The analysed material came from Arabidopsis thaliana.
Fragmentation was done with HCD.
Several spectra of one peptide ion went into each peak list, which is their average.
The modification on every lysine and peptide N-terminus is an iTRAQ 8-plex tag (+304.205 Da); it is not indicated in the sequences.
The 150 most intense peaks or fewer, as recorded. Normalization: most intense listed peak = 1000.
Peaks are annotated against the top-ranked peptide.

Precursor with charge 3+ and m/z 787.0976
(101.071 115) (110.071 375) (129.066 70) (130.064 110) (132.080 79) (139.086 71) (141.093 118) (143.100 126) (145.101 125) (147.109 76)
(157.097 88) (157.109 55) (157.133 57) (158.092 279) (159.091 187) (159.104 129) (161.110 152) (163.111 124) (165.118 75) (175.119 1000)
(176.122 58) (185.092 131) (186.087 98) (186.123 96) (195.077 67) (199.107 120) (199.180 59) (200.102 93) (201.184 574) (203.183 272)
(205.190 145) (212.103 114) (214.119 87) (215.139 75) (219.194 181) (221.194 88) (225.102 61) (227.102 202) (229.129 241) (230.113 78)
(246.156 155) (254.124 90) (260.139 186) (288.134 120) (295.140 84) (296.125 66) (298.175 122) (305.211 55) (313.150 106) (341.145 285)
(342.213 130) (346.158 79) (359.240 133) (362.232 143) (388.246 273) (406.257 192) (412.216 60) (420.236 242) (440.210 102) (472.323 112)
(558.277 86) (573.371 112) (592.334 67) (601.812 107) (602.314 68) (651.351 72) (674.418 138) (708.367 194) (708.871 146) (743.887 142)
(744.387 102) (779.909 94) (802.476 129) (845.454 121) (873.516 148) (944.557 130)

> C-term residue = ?
Arginine, i.e. R.

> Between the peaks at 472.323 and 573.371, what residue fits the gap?
Gap: 101.048 | Match: threonine (T) | Residue mass: 101.048

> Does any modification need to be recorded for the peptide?
None to report.

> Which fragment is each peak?
175.119: y1 +R
246.156: y2 +A
359.240: y3 +L
472.323: y4 +L
573.371: y5 +T
674.418: y6 +T
802.476: y7 +Q
873.516: y8 +A
944.557: y9 +A
406.257: b1 +T
592.334: b2 +W
601.812: b8²⁺
651.351: b9²⁺ +V
708.367: b10²⁺ +N
743.887: b11²⁺ +A
157.109: y1-H2O
158.092: y1-NH3
229.129: y2-NH3
342.213: y3-NH3
845.454: b5-NH3
341.145: internal PEN
440.210: internal PENV
101.071: imm. Q
159.091: imm. W
305.211: cleaved tag
176.122: y1 M+1
602.314: b8²⁺ M+1
708.871: b10²⁺ M+1
744.387: b11²⁺ M+1

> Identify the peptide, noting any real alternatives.
* TWGGRPENVNAAQTTLLAR (high)

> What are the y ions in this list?
y1, y2, y3, y4, y5, y6, y7, y8 and y9.

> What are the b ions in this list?
b1, b2, b8, b9, b10 and b11.

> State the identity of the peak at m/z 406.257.
Ion: b1. m/z: 406.257. Corresponds to the first residue (T), charge 1+.

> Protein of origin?
Fructose-bisphosphate aldolase 2, chloroplastic (FBA2, Q944G9), residues 348 to 366.